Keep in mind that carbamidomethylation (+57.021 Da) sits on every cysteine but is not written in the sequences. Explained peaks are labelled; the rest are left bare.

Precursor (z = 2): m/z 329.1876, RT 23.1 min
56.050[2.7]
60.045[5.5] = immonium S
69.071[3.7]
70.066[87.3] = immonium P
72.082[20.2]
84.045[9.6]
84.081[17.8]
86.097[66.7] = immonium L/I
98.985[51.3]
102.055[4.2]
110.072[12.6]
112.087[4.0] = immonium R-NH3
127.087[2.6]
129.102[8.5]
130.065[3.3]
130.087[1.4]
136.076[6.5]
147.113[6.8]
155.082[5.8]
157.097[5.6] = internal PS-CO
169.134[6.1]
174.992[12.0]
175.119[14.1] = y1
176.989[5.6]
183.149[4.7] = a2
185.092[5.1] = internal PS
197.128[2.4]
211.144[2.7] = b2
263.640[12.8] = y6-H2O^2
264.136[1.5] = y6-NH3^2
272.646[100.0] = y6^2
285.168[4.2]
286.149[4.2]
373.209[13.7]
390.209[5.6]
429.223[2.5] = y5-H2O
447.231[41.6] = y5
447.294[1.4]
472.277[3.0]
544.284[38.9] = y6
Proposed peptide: IPSAGGR (50%)
Neutral mass: 656.361 Da

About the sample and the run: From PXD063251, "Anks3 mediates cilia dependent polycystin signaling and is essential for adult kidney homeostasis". Sample organism: Mus musculus. The protease here was trypsin. What were the spectra measured on? Q Exactive Plus.